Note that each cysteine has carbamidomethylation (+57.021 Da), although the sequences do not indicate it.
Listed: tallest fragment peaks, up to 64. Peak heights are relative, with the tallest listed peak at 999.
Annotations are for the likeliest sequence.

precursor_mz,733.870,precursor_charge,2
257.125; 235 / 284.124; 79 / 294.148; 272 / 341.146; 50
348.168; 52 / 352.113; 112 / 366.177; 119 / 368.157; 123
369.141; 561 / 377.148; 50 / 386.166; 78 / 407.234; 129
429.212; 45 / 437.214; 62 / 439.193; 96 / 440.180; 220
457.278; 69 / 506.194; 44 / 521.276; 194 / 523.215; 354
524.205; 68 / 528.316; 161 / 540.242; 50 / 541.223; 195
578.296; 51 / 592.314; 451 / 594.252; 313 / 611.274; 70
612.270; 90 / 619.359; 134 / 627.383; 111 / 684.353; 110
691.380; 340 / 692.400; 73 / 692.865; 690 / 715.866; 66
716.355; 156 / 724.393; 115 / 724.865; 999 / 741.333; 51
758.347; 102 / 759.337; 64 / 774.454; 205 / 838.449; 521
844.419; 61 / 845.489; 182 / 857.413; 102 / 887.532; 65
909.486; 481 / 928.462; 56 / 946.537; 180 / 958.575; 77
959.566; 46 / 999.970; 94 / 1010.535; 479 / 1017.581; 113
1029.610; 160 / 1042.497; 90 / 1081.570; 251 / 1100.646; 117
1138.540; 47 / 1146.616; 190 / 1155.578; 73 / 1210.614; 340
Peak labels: 294.15 y2 +M(+15.99)K; 407.23 y3 +L; 521.28 y4 +N; 592.31 y5 +A; 691.38 y6 +V; 838.45 y7 +F; 909.49 y8 +A; 1010.54 y9 +T; 1081.57 y10 +A; 1210.61 y11 +E; 257.13 b2 +QQ; 386.17 b3 +E; 457.28 y4-CH4SO; 528.32 y5-CH4SO; 627.38 y6-CH4SO; 774.45 y7-CH4SO; 845.49 y8-CH4SO; 946.54 y9-CH4SO; 1146.62 y11-CH4SO; 368.16 b3-H2O; 369.14 b3-NH3; 439.19 b4-H2O; 440.18 b4-NH3; 540.24 b5-H2O; 541.22 b5-NH3; 611.27 b6-H2O; 758.35 b7-H2O; 759.34 b7-NH3; 857.41 b8-H2O; 928.46 b9-H2O; 1042.50 b10-H2O; 1155.58 b11-H2O; 724.87 precursor-H2O^2
Interpretation: QQEATAFVANLM(+15.99)K, almost certain, 99%
Chemical formula: C63H103N17O21S
Source protein: Uncharacterized protein (MXAN_2457, Q1D9J3)
Location: 49-61
Organism: Myxococcus xanthus
Observed mass: 1465.725 Da
Residues the ladder does not order: M12-K13
Another precursor seems to contribute: EVHAAASLVQTLAR, 2+, precursor 733.41. Ions: 366.18 b3; 437.21 b4; 887.53 y8; 958.58 y9; 1029.61 y10; 1100.65 y11

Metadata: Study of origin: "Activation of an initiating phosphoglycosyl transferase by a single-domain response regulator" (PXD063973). The sample originates from Myxococcus xanthus DK 1622. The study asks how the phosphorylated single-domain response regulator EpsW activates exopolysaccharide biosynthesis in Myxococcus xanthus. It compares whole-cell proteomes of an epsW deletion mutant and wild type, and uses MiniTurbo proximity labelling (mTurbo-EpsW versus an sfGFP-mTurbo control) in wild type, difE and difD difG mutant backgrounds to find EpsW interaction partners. Experimental condition: strain: DK1622 background; material: cells. Protease: trypsin. Acquired on Orbitrap Exploris 480 with HCD.